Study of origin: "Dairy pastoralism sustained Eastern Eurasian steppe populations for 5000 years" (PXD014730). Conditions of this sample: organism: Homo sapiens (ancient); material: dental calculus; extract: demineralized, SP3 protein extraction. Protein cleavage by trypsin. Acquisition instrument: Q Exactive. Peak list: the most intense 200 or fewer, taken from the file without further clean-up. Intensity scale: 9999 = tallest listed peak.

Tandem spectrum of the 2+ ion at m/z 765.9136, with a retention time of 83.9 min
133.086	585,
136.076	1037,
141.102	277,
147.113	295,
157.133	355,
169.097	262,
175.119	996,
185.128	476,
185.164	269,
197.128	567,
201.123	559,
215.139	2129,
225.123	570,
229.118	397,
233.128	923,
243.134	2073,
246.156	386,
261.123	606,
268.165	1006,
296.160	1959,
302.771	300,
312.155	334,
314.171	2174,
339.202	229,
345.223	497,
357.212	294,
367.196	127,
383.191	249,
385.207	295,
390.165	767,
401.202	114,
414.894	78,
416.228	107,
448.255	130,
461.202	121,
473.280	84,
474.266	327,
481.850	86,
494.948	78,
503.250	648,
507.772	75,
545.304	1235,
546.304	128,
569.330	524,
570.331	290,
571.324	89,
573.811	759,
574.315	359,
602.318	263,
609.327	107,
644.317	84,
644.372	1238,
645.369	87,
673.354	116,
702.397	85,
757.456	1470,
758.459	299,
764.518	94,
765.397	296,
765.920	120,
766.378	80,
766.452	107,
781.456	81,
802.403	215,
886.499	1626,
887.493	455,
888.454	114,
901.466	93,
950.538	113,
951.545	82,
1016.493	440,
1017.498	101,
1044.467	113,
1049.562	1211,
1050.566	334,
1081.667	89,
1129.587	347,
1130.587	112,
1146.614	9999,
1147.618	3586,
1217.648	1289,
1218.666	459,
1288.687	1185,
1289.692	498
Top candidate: ELAAPYELVAEVAR 99%
Mods: none
Chemical formula: C69H111N17O22
Calculated mass: 1529.8090 Da
Explained intensity: 83%
Bond coverage: 12 of 13
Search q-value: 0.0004
Neutral mass: 1529.813 Da
Residues whose order the peaks leave open: E1-L2
Fragment matches: y1 175.119, y2 246.156, y3 345.223, y4 474.266, y5 545.304, y6 644.372, y7 757.456, y8 886.499, y9 1049.562, y10 1146.614, y10²⁺ 573.811, y11 1217.648, y11²⁺ 609.327, y12 1288.687, b2 243.134, b3 314.171, b4 385.207, y10-NH3 1129.587, b2-H2O 225.123, b3-H2O 296.160, b4-H2O 367.196, a2 215.139, a4 357.212, int. AP-CO 141.102, int. LA-CO 157.133, int. AP 169.097, int. LA 185.128, int. EV-CO 201.123, int. EV 229.118, int. PY-CO 233.128, int. PY 261.123, int. PYE 390.165, int. APYE 461.202, int. PYEL 503.250, int. PYELV 602.318, int. PYELVA 673.354, immonium Y 136.076, y5 iso1 546.304, y10²⁺ iso1 574.315, y7 iso1 758.459, y9 iso1 1050.566, y10-NH3 iso1 1130.587, y10 iso1 1147.618, y12 iso1 1289.692